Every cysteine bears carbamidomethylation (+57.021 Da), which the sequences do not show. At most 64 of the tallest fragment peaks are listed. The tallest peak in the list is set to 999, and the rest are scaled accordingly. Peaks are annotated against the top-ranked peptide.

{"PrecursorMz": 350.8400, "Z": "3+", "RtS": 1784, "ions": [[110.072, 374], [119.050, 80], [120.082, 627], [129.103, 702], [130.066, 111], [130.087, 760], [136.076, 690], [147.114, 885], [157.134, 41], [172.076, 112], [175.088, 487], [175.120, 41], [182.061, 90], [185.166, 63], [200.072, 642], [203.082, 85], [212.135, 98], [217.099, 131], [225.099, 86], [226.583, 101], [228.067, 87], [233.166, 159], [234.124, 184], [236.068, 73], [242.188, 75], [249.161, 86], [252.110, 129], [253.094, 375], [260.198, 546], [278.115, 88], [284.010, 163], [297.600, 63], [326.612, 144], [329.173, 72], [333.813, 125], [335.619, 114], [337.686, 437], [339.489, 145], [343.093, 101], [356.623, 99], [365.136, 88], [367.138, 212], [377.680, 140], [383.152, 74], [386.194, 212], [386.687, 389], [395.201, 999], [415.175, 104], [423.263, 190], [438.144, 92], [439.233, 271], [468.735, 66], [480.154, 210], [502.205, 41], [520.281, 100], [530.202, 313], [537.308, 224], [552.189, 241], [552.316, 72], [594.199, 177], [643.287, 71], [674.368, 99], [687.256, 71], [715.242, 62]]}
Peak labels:
147.114	y1 +K
260.198	y2 +L
423.263	y3 +Y
212.135	y3 2+
537.308	y4 +N
674.368	y5 +H
337.686	y5 2+
395.201	y6 2+ +D
468.735	y7 2+ +F
129.103	y1-H2O
130.087	y1-NH3
242.188	y2-H2O
520.281	y4-NH3
329.173	y5-NH3 2+
386.194	y6-H2O 2+
386.687	y6-NH3 2+
234.124	a2
225.099	int(DH-CO)
252.110	int(HN)
253.094	int(DH)
278.115	int(NY)
367.138	int(DHN)
415.175	int(HNY)
530.202	int(DHNY)
110.072	immonium H
120.082	immonium F
136.076	immonium Y
Proposed peptide: NFDHNYLK
Match confidence: 99%
Competing matches: none
Calculated monoisotopic mass: 1049.4930 Da; Share of listed intensity explained: 65%; Bond coverage: 7 of 7; From protein: Sodium/hydrogen exchanger 6 (SLC9A6, Q92581); Organism: Homo sapiens; Stretches of unproven order: none

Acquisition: Taxonomy: Homo sapiens. MS2 fragmentation method: HCD.